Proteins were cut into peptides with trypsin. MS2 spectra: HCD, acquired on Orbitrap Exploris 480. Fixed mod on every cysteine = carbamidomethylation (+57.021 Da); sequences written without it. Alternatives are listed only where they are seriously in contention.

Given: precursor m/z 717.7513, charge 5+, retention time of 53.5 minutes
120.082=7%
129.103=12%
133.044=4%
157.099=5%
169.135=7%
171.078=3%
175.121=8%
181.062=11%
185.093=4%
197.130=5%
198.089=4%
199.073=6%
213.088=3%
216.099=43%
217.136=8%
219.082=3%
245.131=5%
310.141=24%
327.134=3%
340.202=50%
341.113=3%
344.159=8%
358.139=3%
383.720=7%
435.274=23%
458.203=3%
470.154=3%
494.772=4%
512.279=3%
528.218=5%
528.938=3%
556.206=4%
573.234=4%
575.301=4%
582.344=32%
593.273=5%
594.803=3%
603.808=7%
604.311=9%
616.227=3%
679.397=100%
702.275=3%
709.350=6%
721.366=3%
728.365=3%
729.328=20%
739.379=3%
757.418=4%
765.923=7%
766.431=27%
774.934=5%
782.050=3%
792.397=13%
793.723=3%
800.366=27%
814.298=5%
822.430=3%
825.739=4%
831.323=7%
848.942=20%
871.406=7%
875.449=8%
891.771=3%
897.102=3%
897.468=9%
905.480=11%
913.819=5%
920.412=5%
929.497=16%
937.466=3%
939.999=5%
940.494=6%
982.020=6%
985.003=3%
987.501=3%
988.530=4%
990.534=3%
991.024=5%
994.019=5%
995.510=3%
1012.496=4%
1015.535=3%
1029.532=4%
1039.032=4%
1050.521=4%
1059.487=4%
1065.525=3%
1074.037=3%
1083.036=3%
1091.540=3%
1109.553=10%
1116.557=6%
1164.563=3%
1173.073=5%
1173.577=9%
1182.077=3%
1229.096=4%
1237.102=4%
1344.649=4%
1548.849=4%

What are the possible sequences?
SQQNDEEPVATSQLLKPHTTSSPPDMSPFFLR
How sure: almost certain, 99%
Alternatives: none found

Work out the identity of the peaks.
679.397 (y5); 340.202 (y5²⁺); 216.099 (b2); 582.344 (y4); 766.431 (y6); 310.141 (int PPD); 435.274 (y3); 1109.553 (y9); 897.468 (y7); 604.311 (y10²⁺ isotope); 175.121 (y1); 217.136 (int PF-CO); 344.159 (b3); 383.720 (y6²⁺); 169.135 (int PV-CO); 831.323 (b7); 120.082 (immonium F); 603.808 (y10²⁺); 199.073 (b2-NH3); 245.131 (int PF); 157.099 (int SP-CO); 814.298 (b7-NH3); 197.130 (int PV); 528.218 (int PPDMS); 185.093 (int SP); 573.234 (b5); 1012.496 (y8); 556.206 (b5-NH3); 1029.532 (y18²⁺); 198.089 (b2-H2O); 1344.649 (b25²⁺); 327.134 (b3-NH3); 702.275 (b6); 793.723 (b22³⁺); 213.088 (int PD); 219.082 (int MS); 1091.540 (y9-H2O); 458.203 (b4); 358.139 (int QND); 594.803 (y10-H2O²⁺)

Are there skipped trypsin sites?
No.